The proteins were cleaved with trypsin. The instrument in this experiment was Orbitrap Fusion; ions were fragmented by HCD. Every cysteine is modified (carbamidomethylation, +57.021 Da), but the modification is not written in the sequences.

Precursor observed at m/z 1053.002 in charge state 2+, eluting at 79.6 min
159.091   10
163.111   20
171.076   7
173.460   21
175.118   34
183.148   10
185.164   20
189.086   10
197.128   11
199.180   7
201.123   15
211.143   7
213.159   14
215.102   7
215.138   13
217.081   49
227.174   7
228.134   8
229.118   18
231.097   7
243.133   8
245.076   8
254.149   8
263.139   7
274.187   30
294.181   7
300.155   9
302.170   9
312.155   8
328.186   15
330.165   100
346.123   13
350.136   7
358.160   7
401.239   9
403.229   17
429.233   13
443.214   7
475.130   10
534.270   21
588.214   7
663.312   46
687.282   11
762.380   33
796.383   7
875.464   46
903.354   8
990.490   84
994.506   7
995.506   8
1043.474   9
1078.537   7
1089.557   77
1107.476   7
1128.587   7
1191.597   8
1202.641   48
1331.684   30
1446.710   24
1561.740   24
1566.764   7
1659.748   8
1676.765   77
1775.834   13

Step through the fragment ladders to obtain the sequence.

With a charge of 2+, the precursor at m/z 1053.002 amounts to 2103.989 Da as a neutral molecule.

y ladder as read from the C-terminus, with water plus a proton (19.018) as the base:
y1 175.118: +156.100 = R
y2 274.187: +99.069 = V
y3 403.229: +129.042 = E
y4 534.270: +131.041 = M
y5 663.312: +129.042 = E
y6 762.380: +99.068 = V
y7 875.464: +113.084 = L/I
y8 990.490: +115.026 = D
y9 1089.557: +99.067 = V
y10 1202.641: +113.084 = L/I
y11 1331.684: +129.043 = E
y12 1446.710: +115.026 = D
y13 1561.740: +115.030 = D
y14 1676.765: +115.025 = D
y15 1775.834: +99.069 = V
Spacing between the final y ion and MH+: 329.16 = a gap (residues unknown)

b ladder (N-terminus first), start = proton (1.007):
b2 217.081: +216.074 = possibly D + T, or E + S
b3 330.165: +113.084 = L/I
b4 429.233: +99.068 = V
b 903.354: +474.121 = a gap (residues unknown)

From these steps alone: [gap 216.074]LVDDDELVDLVEMEVR. L is written for L/I.

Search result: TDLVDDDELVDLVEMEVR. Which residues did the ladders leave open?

216.074 = TD (calculated 216.075)
Total: 2103.988 Da calculated, 2103.989 Da from the precursor.

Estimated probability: 0.99
Matched peaks: 175.118 is y1 | 185.164 is LV-28 internal | 189.086 is a2 | 201.123 is DL-28 internal | 213.159 is LV internal | 215.102 is VD internal | 215.138 is EL-28 internal | 217.081 is b2 | 229.118 is DL internal | 243.133 is EL internal | 245.076 is DE internal | 274.187 is y2 | 302.170 is a3 | 312.155 is b3-18 | 328.186 is DLV internal | 330.165 is b3 | 358.160 is DEL internal | 401.239 is a4 | 403.229 is y3 | 429.233 is b4 | 443.214 is DLVD internal | 475.130 is DDDE internal | 534.270 is y4 | 663.312 is y5 | 762.380 is y6 | 875.464 is y7 | 903.354 is b8 | 990.490 is y8 | 1089.557 is y9 | 1202.641 is y10 | 1331.684 is y11 | 1446.710 is y12 | 1561.740 is y13 | 1659.748 is y14-17 | 1676.765 is y14 | 1775.834 is y15